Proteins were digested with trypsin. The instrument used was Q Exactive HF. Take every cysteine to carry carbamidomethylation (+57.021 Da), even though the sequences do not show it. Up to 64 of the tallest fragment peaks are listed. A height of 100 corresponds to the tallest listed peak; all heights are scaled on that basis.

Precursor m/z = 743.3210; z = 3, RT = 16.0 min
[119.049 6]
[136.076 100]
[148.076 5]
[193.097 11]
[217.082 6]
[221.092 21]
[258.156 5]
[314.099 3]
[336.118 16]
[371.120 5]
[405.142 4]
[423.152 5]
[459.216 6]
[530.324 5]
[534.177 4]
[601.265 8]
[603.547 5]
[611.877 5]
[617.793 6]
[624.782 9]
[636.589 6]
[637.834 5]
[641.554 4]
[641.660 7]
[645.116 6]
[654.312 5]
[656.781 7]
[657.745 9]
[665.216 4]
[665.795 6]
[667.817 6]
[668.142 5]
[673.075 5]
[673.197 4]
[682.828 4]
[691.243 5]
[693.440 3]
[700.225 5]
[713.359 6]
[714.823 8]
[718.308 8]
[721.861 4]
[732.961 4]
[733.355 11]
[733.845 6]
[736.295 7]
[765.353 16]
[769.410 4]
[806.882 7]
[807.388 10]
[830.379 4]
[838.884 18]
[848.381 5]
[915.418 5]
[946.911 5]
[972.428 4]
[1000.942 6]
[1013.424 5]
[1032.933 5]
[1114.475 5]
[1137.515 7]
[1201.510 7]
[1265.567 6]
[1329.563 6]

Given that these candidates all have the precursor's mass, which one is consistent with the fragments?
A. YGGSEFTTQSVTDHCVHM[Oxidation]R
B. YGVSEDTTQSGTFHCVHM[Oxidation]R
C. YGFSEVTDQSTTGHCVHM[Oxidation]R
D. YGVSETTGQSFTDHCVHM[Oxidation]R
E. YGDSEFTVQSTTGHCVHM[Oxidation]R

Option E.

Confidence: 99%
Peak identities: Imm-Y = 136.076 | a2 = 193.097 | int(SE) = 217.082 | b2 = 221.092 | y2-64 = 258.156 | b3 = 336.118 | b4-18 = 405.142 | b4 = 423.152 | y3 = 459.216 | b5-18 = 534.177 | y10^2 = 601.265 | y5-64 = 654.312 | y11-17^2 = 656.781 | y12-64^2 = 682.828 | y12^2 = 714.823 | y5 = 718.308 | y13-64^2 = 733.355 | y13^2 = 765.353 | y14-64^2 = 806.882 | y14-64^2+i = 807.388 | y14-17^2 = 830.379 | y14^2 = 838.884 | y16^2 = 946.911 | y18-64^2 = 1000.942 | y8 = 1013.424 | y18^2 = 1032.933 | b10 = 1114.475 | y10-64 = 1137.515 | y10 = 1201.510 | y11 = 1329.563